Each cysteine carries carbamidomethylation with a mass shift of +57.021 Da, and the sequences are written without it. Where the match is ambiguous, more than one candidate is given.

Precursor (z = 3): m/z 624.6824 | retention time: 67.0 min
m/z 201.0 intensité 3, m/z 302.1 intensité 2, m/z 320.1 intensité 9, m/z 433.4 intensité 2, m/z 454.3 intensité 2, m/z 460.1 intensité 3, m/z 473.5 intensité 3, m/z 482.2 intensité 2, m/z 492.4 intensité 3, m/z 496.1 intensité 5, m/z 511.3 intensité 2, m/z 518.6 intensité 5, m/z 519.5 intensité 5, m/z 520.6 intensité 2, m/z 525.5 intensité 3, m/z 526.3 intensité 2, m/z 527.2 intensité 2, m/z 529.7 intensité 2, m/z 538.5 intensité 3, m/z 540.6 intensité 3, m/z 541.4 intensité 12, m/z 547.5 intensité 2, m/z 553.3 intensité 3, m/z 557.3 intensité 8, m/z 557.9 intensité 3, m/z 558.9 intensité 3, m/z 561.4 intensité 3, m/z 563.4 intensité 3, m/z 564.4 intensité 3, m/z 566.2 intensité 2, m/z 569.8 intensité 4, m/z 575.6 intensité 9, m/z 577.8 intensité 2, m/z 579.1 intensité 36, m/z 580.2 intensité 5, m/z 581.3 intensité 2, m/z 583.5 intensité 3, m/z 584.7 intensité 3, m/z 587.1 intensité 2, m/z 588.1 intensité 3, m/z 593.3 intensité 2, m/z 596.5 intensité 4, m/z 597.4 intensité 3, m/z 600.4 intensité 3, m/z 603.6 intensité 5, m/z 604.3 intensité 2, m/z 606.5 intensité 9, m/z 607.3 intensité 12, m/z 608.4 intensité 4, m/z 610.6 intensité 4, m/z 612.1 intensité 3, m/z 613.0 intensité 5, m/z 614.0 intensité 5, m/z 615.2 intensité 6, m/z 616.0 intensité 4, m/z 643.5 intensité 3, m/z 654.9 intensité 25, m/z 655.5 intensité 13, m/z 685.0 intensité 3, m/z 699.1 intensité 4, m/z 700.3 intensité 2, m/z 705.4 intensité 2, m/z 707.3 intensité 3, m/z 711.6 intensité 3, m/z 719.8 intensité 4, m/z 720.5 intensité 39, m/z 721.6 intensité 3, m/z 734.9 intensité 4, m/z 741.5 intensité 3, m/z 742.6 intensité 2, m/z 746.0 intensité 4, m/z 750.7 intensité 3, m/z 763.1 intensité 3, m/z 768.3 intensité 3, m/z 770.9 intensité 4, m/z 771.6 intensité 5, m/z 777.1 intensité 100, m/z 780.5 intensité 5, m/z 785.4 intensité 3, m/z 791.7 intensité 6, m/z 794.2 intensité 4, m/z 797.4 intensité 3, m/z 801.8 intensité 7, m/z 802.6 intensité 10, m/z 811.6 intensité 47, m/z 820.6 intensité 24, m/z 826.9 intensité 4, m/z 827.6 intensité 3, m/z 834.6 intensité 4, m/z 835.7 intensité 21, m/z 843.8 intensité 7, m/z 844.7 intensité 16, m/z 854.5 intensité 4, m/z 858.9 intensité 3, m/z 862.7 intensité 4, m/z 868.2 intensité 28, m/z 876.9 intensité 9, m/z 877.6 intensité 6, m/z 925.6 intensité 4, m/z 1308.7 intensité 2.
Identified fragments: 320.1 y3 | 433.4 y4 | 834.6 y7 | 844.7 y15++ | 557.3 b5 | 854.5 b8 | 925.6 b9 | 1308.7 b12 | 654.9 b12++ | 777.1 b14++ | 820.6 b15++ | 876.9 b16++ | 835.7 y15-H2O++ | 811.6 b15-H2O++ | 868.2 b16-H2O++ | 720.5 y6 or b13++
Call: AIQEDALLALNRMLSIT - 99%
Error: +3.6 ppm
Backbone bonds with an ion: 10 of 16
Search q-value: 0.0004
Protein: Quinolinate synthase (nadA, Q9KWZ1)
Location: 352-368

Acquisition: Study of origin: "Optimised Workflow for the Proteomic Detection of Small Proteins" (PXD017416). In terms of species, the sample is from Bacillus subtilis subsp. subtilis str. 168. Experimental condition: strain: 168 trp+; material: cells (intracellular proteins); extract: Lys-C digest; method: LTQ Orbitrap Elite, CID. Precursor fragmentation: CID. MS2 resolution: low (0.5 m/z tolerance).